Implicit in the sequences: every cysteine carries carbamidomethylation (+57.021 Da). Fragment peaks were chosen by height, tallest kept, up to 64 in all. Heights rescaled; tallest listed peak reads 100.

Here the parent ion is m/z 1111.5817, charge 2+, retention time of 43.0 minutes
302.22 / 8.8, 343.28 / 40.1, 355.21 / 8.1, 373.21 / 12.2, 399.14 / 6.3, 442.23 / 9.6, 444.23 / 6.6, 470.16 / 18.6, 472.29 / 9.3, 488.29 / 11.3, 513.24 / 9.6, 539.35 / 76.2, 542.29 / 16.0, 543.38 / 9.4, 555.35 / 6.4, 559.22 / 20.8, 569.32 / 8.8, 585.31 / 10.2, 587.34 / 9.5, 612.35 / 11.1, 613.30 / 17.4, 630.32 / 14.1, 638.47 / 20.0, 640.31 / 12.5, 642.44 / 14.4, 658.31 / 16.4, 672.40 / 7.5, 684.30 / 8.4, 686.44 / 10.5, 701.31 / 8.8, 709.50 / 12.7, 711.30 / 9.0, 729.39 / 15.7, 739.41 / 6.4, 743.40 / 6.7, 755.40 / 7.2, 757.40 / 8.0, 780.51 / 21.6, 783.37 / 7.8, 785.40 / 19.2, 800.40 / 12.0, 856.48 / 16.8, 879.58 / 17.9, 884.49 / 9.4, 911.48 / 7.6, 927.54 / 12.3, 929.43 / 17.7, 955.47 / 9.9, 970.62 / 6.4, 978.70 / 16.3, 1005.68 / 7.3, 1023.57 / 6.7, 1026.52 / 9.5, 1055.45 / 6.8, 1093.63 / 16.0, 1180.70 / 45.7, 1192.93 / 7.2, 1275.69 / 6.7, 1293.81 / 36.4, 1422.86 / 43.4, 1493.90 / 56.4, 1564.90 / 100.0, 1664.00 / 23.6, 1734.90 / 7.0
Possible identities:
- AGEDDAVAAEISDVVAAVPVPVK (99%)
PTMs: none; Mass error: +0.5 ppm; Intensity explained: 70%; Bond coverage: 17 of 22; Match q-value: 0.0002; Measured neutral mass: 2221.149 Da
Assigned peaks: 1564.90 (y16); 539.35 (y5); 1493.90 (y15); 1180.70 (y12); 1422.86 (y14); 343.28 (y3); 1293.81 (y13); 1664.00 (y17); 780.51 (y8); 559.22 (b6); 638.47 (y6); 470.16 (b5-18); 879.58 (y9); 929.43 (b10); 658.31 (b7); 978.70 (y10); 1093.63 (y11); 729.39 (b8); 630.32 (a7); 709.50 (y7); 640.31 (b7-18); 373.21 (b4); 800.40 (b9); 488.29 (b5); 442.23 (y4); 711.30 (b8-18); 701.31 (a8); 355.21 (b4-18); 911.48 (b10-18); 1734.90 (y18); 1275.69 (y13-18)

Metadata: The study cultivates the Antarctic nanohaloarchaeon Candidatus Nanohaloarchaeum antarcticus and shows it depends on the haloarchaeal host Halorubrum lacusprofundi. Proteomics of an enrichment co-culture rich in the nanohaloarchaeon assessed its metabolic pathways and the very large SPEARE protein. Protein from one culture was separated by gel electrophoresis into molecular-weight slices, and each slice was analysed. Sample details: run type: fraction series; organism: Candidatus Nanohaloarchaeum antarcticus with Halorubrum lacusprofundi (enrichment co-culture); material: cells (whole cell protein extract); extract: SDS-PAGE gel slice, in-gel trypsin digest; fraction: gel slice below 52 kDa. Proteolysis: trypsin. Data acquired on Orbitrap Fusion Lumos. Fragment tolerance: 0.5 m/z.